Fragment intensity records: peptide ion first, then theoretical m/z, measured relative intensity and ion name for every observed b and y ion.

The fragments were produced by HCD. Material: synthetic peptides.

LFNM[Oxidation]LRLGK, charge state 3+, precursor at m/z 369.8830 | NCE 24
147.11 30 y1
204.13 40 y2
261.16 70 b2
317.22 40 y3
367.22 90 y6++
424.24 799 y7++
473.32 60 y4
497.78 999 y8++
586.40 160 y5
733.44 100 y6
847.48 40 y7

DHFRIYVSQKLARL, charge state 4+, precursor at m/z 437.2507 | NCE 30
132.10 33 y1
236.67 65 y4++
253.09 328 b2
278.63 98 b4++
288.20 33 y2
300.71 33 y5++
335.18 65 b5++
359.24 868 y3
400.16 33 b3
408.26 49 y7++
416.71 262 b6++
463.25 98 b11+++
466.24 164 b7++
472.32 999 y4
498.64 246 y12+++
509.76 180 b8++
539.32 16 y9++
544.32 33 y13+++
556.26 16 b4
573.79 49 b9++
600.42 180 y5
669.35 65 b5
832.41 98 b6
931.48 65 b7
1018.51 33 b8
1146.57 33 b9

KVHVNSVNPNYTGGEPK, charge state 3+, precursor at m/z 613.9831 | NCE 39
147.11 180 y1
187.11 30 y3++
228.17 20 b2
244.17 999 y2
289.67 30 b5++
333.19 50 b6++
365.23 120 b3
382.72 30 b7++
430.23 80 y4
439.75 50 b8++
464.30 120 b4
481.73 70 y9++
487.25 320 y5
578.34 50 b5
588.30 350 y6
665.37 170 b6
734.37 20 b14++
751.36 270 y7
764.44 130 b7
847.42 20 b16++
865.41 180 y8
878.48 230 b8
962.46 210 y9
1076.50 30 y10

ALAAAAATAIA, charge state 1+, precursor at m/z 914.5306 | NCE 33
185.13 105 b2
203.14 32 y2
256.17 315 b3
327.20 452 b4
398.24 799 b5
469.28 999 b6
540.31 421 b7
641.36 400 b8
712.40 147 b9
825.48 42 b10

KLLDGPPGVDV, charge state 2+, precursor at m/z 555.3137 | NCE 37
118.09 579 y1
233.11 999 y2
242.19 60 b2
312.69 60 b6++
332.18 10 y3
355.27 190 b3
361.22 10 b7++
470.30 270 b4
486.26 100 y5
527.32 470 b5
583.31 120 y6
624.37 250 b6
640.33 20 y7
721.42 40 b7
778.45 579 b8
877.51 190 b9
992.54 200 b10

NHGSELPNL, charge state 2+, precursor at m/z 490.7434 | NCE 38
132.10 150 y1
246.14 190 y2
252.11 869 b2
309.13 250 b3
343.20 300 y3
368.17 30 b7++
396.16 200 b4
525.21 999 b5
638.29 849 b6
735.34 20 b7
849.38 30 b8

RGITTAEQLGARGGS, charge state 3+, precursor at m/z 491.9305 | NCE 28
106.05 20 y1
252.63 20 y6++
300.68 40 b6++
309.17 60 y7++
327.21 20 b3
365.20 140 b7++
373.20 20 y8++
376.19 40 y4
428.26 40 b4
429.23 50 b8++
447.23 90 y5
485.77 30 b9++
504.25 999 y6
529.31 180 b5
600.35 370 b6
617.34 350 y7
627.85 30 b12++
684.87 20 b14++
729.39 240 b7
745.40 90 y8
857.45 300 b8
874.44 20 y9

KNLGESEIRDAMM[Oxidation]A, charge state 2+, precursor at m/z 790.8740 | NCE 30
237.09 486 y2
243.15 594 b2
356.23 432 b3
368.13 135 y3
413.25 81 b4
542.29 270 b5
554.19 54 y5
571.79 135 b10++
607.31 243 b11++
629.33 81 b6
672.83 513 b12++
710.30 243 y6
746.35 621 b13++
758.37 189 b7
823.38 378 y7
871.45 81 b8
952.42 135 y8
1027.55 54 b9
1039.45 648 y9
1142.58 162 b10
1168.50 216 y10
1213.62 108 b11
1225.52 999 y11
1338.60 567 y12
1344.66 189 b12
1452.65 243 y13

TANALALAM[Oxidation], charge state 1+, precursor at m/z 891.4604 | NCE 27
166.05 270 y1
173.09 50 b2
237.09 460 y2
287.14 160 b3
350.17 320 y3
358.17 519 b4
421.21 529 y4
471.26 430 b5
534.30 180 y5
542.29 999 b6
605.33 60 y6
655.38 519 b7
719.38 30 y7
726.41 290 b8

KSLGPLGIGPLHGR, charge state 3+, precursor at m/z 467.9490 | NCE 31
175.12 60 y1
185.10 80 y3++
216.13 30 b2
232.14 170 y2
241.65 10 y4++
242.15 20 b5++
290.17 290 y5++
298.69 20 b6++
318.68 579 y6++
327.20 30 b7++
329.22 20 b3
369.20 340 y3
375.22 60 y7++
386.24 110 b4
403.74 80 y8++
412.26 10 b9++
460.28 20 y9++
482.28 200 y4
483.29 100 b5
508.80 120 y10++
537.31 180 y11++
579.34 470 y5
593.86 60 y12++
596.38 50 b6
636.36 999 y6
637.37 400 y13++
653.40 539 b7
749.44 100 y7
766.48 70 b8
806.46 270 y8
823.50 110 b9
919.55 50 y9
920.56 30 b10
1016.60 20 y10
1033.64 10 b11
1073.62 30 y11